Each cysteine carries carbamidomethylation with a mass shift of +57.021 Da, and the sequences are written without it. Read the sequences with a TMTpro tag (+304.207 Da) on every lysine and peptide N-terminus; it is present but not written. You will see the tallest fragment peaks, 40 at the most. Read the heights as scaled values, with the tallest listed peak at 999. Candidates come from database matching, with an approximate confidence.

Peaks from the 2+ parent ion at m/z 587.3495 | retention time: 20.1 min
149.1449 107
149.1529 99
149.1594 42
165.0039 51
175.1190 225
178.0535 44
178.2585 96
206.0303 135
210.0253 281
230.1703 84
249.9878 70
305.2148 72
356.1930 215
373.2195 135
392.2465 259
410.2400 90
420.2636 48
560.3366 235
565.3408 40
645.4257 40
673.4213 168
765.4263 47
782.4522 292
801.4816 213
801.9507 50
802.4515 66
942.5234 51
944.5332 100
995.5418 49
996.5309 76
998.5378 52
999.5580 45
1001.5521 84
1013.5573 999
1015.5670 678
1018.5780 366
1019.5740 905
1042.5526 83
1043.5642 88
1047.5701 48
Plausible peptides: {"SPALQPTR": 0.95}
Mods: only the fixed ones; Molecular formula: C45[13C]7H89N13[15N]2O15; Explained intensity: 29%; Cleavages seen: 5 of 7; Source protein: Actin-binding LIM protein 1 (Ablim1, E9Q9C1); Protein positions: 308-315; Species: Mus musculus; Order not shown by the fragments: P2-A3, P6-T7
Peak annotations:
149.1449 107 none
149.1529 99 none
149.1594 42 none
165.0039 51 none
175.1190 225 y1
178.0535 44 none
178.2585 96 none
206.0303 135 none
210.0253 281 none
230.1703 84 none
249.9878 70 none
305.2148 72 tag ion
356.1930 215 y3-NH3
373.2195 135 y3
392.2465 259 b1
410.2400 90 internal PALQ
420.2636 48 none
560.3366 235 b3
565.3408 40 none
645.4257 40 a4
673.4213 168 b4
765.4263 47 y7-NH3
782.4522 292 y7
801.4816 213 b5
801.9507 50 none
802.4515 66 none
942.5234 51 none
944.5332 100 none
995.5418 49 none
996.5309 76 none
998.5378 52 none
999.5580 45 none
1001.5521 84 none
1013.5573 999 none
1015.5670 678 none
1018.5780 366 none
1019.5740 905 none
1042.5526 83 none
1043.5642 88 none
1047.5701 48 none

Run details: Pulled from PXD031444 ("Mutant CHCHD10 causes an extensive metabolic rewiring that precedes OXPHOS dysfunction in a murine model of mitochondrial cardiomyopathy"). The sample material stems from Mus musculus. Conditions of this sample: material: heart. Cleaved with trypsin. Acquired on Orbitrap Fusion Lumos with HCD.